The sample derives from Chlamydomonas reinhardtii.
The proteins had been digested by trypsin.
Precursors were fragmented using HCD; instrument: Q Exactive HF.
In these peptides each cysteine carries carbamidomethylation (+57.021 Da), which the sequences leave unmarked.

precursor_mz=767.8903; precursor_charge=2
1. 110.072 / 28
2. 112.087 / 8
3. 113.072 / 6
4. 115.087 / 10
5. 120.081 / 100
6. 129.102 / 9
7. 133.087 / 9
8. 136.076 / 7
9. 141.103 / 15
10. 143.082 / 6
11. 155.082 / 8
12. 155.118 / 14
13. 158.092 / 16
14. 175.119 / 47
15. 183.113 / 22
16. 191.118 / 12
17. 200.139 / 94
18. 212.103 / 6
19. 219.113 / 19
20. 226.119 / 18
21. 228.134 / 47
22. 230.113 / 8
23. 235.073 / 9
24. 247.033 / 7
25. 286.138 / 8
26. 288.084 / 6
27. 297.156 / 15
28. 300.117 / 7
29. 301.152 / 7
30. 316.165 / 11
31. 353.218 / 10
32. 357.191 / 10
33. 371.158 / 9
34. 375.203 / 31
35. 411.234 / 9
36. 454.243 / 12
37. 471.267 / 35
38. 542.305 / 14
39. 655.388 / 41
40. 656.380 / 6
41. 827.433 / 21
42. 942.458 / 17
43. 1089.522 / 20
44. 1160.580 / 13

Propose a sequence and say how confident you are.
NLFAFDGDLAPGAAR
Certainty: very high, 99%

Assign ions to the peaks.
112.087 = R-NH3 immonium | 115.087 = int(AA-CO) | 120.081 = F immonium | 143.082 = int(AA) | 155.082 = int(PG) | 158.092 = y1-NH3 | 175.119 = y1 | 191.118 = int(FA-CO) | 200.139 = a2 | 219.113 = int(FA) | 226.119 = int(APG) | 228.134 = b2 | 286.138 = int(GDL) | 288.084 = int(DGD) | 297.156 = int(APGA) | 357.191 = b3-H2O | 375.203 = b3 | 454.243 = y5-NH3 | 471.267 = y5 | 542.305 = y6 | 655.388 = y7 | 827.433 = y9 | 942.458 = y10 | 1089.522 = y11 | 1160.580 = y12

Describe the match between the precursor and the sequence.
m/z (calc) = 767.8861; error = +5.5 ppm.

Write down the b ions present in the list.
b2 and b3.

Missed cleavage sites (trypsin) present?
No missed cleavages.

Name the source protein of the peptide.
Flagellar radial spoke protein 1 (RSP1, Q27YU0), residues 548 to 562.